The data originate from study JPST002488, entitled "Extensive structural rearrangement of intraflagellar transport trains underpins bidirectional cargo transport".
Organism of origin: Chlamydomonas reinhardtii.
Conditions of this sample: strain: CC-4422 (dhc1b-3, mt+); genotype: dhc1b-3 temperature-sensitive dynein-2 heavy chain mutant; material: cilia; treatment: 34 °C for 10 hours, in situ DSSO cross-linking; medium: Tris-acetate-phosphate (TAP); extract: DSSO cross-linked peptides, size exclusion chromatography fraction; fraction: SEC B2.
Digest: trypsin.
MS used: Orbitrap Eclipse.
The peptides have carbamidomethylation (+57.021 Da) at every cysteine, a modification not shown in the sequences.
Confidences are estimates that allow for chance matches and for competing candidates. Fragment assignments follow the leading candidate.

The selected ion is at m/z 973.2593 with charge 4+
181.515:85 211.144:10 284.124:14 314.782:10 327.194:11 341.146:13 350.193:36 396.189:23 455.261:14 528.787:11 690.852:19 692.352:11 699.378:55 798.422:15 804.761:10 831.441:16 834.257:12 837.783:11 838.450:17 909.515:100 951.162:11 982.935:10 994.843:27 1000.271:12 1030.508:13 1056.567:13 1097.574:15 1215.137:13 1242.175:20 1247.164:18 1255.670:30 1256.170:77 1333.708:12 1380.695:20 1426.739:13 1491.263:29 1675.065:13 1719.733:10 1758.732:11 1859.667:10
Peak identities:
y_7+ 699.378
y_7++ 350.193
y_9+ +PL 909.515
y_9++ 455.261
y_11+ +GM 1097.574
y_14+ +PGE 1380.695
y_14++ 690.852
b_9+ 1056.567
b_9++ 528.787
b_23++ 1255.670
b_28++ 1491.263
y_17-H2O++ 838.450
b_23-NH3++ 1247.164
int. PI 211.144
int. PGE 284.124
int. PGEG 341.146
b_23++ 13C 1256.170
Ranking:
1) TLDDRDLKVPISDIMRPGSSLTVPGEGMPLPATPSAR: 60%
Neutral mass: 3889.008 Da